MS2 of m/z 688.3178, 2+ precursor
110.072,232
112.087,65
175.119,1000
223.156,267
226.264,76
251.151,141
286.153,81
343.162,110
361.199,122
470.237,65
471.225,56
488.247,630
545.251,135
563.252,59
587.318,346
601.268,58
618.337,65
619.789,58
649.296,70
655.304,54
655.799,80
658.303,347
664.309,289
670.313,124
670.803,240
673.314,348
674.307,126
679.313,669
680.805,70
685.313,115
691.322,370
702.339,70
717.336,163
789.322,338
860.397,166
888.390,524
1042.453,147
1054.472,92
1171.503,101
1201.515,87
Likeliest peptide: unassigned
Measured neutral mass: 1374.621 Da

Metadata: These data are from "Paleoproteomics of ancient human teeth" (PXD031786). In terms of species, the sample is from Homo sapiens. Proteins briefly migrated on SDS-PAGE, excised as a single band, cysteines alkylated, trypsin digested; label-free shotgun LC-MS/MS on an Orbitrap Exploris 480. Recorded for this sample: material: ancient tooth. Proteins were subjected to digestion with trypsin. Measured on Orbitrap Exploris 480.